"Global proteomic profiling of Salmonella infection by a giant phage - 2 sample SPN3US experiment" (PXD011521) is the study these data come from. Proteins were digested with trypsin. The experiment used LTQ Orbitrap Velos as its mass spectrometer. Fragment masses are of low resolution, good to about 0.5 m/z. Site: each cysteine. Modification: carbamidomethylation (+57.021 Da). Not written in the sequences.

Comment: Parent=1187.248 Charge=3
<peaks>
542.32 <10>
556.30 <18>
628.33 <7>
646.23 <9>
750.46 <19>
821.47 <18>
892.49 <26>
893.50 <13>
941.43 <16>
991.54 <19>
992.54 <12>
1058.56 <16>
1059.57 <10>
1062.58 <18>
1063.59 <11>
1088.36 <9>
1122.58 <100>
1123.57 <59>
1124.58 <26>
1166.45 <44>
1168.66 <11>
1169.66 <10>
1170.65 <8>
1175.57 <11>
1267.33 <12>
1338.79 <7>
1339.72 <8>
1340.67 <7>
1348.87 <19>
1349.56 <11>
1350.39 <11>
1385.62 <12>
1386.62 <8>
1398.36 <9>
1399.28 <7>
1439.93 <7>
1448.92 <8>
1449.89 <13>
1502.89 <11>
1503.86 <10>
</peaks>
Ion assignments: 556.30: y5, 750.46: y7 +GH, 821.47: y8 +A, 892.49: y9 +A, 991.54: y10 +V, 1062.58: y11 +A, 1175.57: y12 +L, 1338.79: y13 +Y, 1088.36: y21++, 1166.45: y22++ +R, 1267.33: y24++ +TT, 1348.87: y25++ +Y, 1398.36: y26++ +V, 1448.92: y27++ +T, 1385.62: b12, 1502.89: b28++, 1339.72: y25-H2O++, 646.23: b6-H2O, 893.50: y9 iso1, 992.54: y10 iso1, 1063.59: y11 iso1, 1386.62: b12 iso1
First choice: GYDNTLTVYTTRPDTFM(ox)GATYLAVAAGHPLAQK
Est. probability: 90%
Molecular formula: C159H243N41O50S; Observed mass: 3558.722 Da; Order taken from the database: G1-L6, P13-T20, G27-H28, P29-K33